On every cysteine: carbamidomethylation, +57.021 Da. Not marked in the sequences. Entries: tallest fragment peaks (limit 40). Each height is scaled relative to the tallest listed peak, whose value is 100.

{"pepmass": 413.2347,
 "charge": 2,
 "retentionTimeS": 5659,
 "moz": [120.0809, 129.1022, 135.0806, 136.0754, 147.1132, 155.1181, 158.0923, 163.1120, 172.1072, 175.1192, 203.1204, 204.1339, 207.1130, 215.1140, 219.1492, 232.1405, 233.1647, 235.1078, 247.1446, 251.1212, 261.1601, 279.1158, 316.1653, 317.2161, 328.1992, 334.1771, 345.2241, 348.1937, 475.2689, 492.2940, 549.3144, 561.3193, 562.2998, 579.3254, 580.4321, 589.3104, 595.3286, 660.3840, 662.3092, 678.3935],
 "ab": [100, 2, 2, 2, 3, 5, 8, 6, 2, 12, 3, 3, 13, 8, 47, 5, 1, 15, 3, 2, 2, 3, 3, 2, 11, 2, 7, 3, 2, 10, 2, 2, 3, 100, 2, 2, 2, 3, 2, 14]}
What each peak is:
- 175.1192: y1 +R
- 232.1405: y2 +G
- 345.2241: y3 +L
- 492.2940: y4 +F
- 579.3254: y5 +S
- 678.3935: y6 +V
- 247.1446: b2 +FV
- 334.1771: b3 +S
- 158.0923: y1-NH3
- 215.1140: y2-NH3
- 328.1992: y3-NH3
- 475.2689: y4-NH3
- 561.3193: y5-H2O
- 562.2998: y5-NH3
- 660.3840: y6-H2O
- 316.1653: b3-H2O
- 219.1492: a2
- 207.1130: internal-SF-CO
- 233.1647: internal-FL-CO
- 235.1078: internal-SF
- 261.1601: internal-FL
- 348.1937: internal-SFL
- 120.0809: immonium F
Best hit: FVSFLGR
Certainty: 0.99
Competing matches: none
Formula: C40H60N10O9; Calculated monoisotopic mass: 824.4545 Da; Error: +0.5 ppm; Intensity explained: 89%; Cleavages seen: 6 of 6; Neutral mass: 824.455 Da

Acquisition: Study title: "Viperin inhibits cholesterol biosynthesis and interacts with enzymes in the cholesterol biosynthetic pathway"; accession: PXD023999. The sample comes from Homo sapiens. The study asks how the antiviral protein viperin affects cholesterol biosynthesis and which proteins it binds. FLAG-tagged viperin or empty vector was expressed in HEK293T cells, and anti-FLAG immunoprecipitates were analysed by label-free proteomics in triplicate to define the viperin interactome. Experimental condition: strain: HEK293T; material: cells; genotype: 3x-FLAG-viperin overexpression; treatment: anti-FLAG pull-down; extract: anti-FLAG immunoprecipitation. Enzyme used for proteolysis: trypsin. Spectra from Orbitrap Fusion, fragmentation method HCD.